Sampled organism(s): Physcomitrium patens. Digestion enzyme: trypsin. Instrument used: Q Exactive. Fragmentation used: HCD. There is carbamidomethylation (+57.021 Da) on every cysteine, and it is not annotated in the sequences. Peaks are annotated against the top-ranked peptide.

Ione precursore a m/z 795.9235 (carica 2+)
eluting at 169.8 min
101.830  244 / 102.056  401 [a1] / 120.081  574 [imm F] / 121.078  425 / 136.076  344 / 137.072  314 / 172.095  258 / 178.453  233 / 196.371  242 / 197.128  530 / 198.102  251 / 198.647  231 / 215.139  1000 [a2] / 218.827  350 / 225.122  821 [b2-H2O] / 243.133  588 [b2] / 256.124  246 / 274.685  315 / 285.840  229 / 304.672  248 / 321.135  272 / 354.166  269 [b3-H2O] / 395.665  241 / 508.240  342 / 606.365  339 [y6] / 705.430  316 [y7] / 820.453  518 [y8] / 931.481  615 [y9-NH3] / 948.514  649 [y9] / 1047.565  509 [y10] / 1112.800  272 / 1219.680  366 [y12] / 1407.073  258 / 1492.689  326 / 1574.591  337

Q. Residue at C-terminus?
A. K, that is, lysine.

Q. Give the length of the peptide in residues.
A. 15 residues in total.

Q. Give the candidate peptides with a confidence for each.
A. ELEATVQDVAGLFAK
Estimated probability: 0.99

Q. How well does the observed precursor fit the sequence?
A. The calculated m/z equals 795.9223; accordingly, the error equals +1.5 ppm.

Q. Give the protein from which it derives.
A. Kinesin motor domain-containing protein (LOC112279302, A0A2K1KUX3), residues 506 to 520 (other genes whose proteins hold it: 1).

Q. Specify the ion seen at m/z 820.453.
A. m/z 820.453 = y8; the last 8 residues (DVAGLFAK), charge 1+.

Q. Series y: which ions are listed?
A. y6, y7, y8, y9, y10 and y12.